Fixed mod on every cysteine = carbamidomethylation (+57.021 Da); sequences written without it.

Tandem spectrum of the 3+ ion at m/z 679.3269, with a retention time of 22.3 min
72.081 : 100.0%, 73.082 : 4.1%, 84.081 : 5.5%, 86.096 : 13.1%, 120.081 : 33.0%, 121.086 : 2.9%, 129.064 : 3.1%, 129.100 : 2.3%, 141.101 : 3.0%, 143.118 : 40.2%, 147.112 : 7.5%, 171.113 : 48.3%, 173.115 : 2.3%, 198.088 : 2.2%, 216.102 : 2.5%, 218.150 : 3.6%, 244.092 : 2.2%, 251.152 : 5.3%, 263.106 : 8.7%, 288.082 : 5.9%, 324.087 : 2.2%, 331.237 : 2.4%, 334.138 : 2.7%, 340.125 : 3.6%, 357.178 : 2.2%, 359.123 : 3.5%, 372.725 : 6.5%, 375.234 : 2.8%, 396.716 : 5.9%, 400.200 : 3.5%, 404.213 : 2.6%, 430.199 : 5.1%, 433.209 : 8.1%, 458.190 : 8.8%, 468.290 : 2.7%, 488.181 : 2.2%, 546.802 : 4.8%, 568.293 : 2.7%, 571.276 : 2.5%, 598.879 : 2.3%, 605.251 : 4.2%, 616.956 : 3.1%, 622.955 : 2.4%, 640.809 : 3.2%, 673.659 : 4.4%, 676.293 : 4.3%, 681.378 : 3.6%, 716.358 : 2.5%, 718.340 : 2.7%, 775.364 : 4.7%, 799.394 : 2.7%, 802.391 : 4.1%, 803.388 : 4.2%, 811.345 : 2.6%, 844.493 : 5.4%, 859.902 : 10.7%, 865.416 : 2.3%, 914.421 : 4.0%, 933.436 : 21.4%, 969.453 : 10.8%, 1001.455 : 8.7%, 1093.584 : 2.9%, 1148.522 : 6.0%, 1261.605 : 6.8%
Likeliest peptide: VAFDGDAVLFSDESDHIAK
Confidence: almost certain, 99%
Mods: none
Molecular formula: C90H134N22O32
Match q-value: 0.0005
From protein: 5'-nucleotidase, cytosolic IB (NT5C1B, F7AJ59)
Protein positions: 459-477
Measured neutral mass: 2034.959 Da
Matched peaks:
72.081 : 100.0% Imm-V, 73.082 : 4.1% unassigned, 84.081 : 5.5% Imm-K-NH3, 86.096 : 13.1% Imm-L/I, 120.081 : 33.0% Imm-F, 121.086 : 2.9% Imm-F iso1, 129.064 : 3.1% unassigned, 129.100 : 2.3% unassigned, 141.101 : 3.0% unassigned, 143.118 : 40.2% a2, 147.112 : 7.5% y1, 171.113 : 48.3% b2, 173.115 : 2.3% unassigned, 198.088 : 2.2% unassigned, 216.102 : 2.5% unassigned, 218.150 : 3.6% y2, 244.092 : 2.2% internal GDA, 251.152 : 5.3% internal HI, 263.106 : 8.7% unassigned, 288.082 : 5.9% internal DGD, 324.087 : 2.2% unassigned, 331.237 : 2.4% y3, 334.138 : 2.7% internal AFD, 340.125 : 3.6% internal SDH, 357.178 : 2.2% unassigned, 359.123 : 3.5% internal DGDA, 372.725 : 6.5% unassigned, 375.234 : 2.8% unassigned, 396.716 : 5.9% unassigned, 400.200 : 3.5% y7 2+, 404.213 : 2.6% unassigned, 430.199 : 5.1% unassigned, 433.209 : 8.1% b4, 458.190 : 8.8% unassigned, 468.290 : 2.7% y4, 488.181 : 2.2% unassigned, 546.802 : 4.8% unassigned, 568.293 : 2.7% unassigned, 571.276 : 2.5% unassigned, 598.879 : 2.3% unassigned, 605.251 : 4.2% b6, 616.956 : 3.1% unassigned, 622.955 : 2.4% unassigned, 640.809 : 3.2% unassigned, 673.659 : 4.4% precursor-NH3 3+, 676.293 : 4.3% b7, 681.378 : 3.6% unassigned, 716.358 : 2.5% y13 2+, 718.340 : 2.7% unassigned, 775.364 : 4.7% b8, 799.394 : 2.7% y7, 802.391 : 4.1% y15 2+, 803.388 : 4.2% unassigned, 811.345 : 2.6% unassigned, 844.493 : 5.4% unassigned, 859.902 : 10.7% y16 2+, 865.416 : 2.3% unassigned, 914.421 : 4.0% y8, 933.436 : 21.4% y17 2+, 969.453 : 10.8% unassigned, 1001.455 : 8.7% y9, 1093.584 : 2.9% unassigned, 1148.522 : 6.0% y10, 1261.605 : 6.8% y11

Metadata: This sample is of Equus caballus origin. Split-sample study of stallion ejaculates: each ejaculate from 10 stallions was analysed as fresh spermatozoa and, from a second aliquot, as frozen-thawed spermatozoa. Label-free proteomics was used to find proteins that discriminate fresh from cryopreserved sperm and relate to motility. Experimental condition: material: spermatozoa; method: reversed-phase UHPLC, positive ESI, Q-TOF, auto MS/MS, label-free. The digest was prepared with trypsin. Fragmentation was carried out by CID.